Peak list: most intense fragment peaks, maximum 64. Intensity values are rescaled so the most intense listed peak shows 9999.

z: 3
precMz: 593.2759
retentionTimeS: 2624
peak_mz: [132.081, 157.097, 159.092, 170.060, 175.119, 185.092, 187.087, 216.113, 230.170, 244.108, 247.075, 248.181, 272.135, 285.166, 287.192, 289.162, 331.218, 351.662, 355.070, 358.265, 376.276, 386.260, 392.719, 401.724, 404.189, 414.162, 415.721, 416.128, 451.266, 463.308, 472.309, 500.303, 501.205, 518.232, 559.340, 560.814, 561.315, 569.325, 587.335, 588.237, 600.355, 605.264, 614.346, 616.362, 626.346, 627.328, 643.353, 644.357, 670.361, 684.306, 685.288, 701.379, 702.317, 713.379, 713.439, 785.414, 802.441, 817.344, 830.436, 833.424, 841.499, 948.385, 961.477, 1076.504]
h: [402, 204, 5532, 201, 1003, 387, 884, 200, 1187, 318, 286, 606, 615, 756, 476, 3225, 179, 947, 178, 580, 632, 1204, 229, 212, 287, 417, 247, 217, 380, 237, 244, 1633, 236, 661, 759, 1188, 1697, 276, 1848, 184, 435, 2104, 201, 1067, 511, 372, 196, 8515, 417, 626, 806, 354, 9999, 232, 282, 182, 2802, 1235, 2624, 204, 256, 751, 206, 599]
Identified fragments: 702.317 (y6+), 644.357 (b5+), 159.092 (W immonium), 289.162 (y2+), 802.441 (a6+), 830.436 (b6+), 605.264 (y5+), 587.335 (b4+), 500.303 (b3+), 817.344 (y7+), 386.260 (b2+), 230.170 (cleaved tag), 616.362 (a5+), 175.119 (y1+), 351.662 (y6++), 685.288 (y6-NH3+), 559.340 (a4+), 948.385 (y8+), 518.232 (y4+), 684.306 (y6-H2O+), 272.135 (y2-NH3+), 1076.504 (b8+), 358.265 (a2+), 626.346 (b5-H2O+), 287.192 (b1+), 414.162 (internal DPSN), 185.092 (internal PS), 627.328 (b5-NH3+), 244.108 (internal GW), 404.189 (y3+), 247.075 (internal MD), 569.325 (b4-H2O+), 472.309 (a3+), 501.205 (y4-NH3+), 961.477 (b7+), 157.097 (internal PS-CO), 216.113 (internal GW-CO), 588.237 (y5-NH3+)
Candidate: [TMT6plex]-GVNSGWMDPSNDNR
Probability: 99%
Runners-up: none close
Modifications: a TMT 6/10/11-plex tag on the N-terminus; Monoisotopic mass: 1776.8052 Da; Cleavages seen: 13 of 13

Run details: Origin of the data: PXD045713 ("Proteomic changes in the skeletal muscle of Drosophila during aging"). The sample is from Drosophila melanogaster. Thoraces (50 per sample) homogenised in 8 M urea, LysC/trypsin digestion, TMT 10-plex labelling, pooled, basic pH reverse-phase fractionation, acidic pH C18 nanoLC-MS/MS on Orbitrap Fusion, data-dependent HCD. Sample details: run type: fraction series; strain: w1118; material: thorax (skeletal muscle), male; mixed conditions: age 1 week and 8 weeks; fraction: 14. Protease: trypsin. The mass spectrometer used was Orbitrap Fusion, with HCD as the fragmentation method.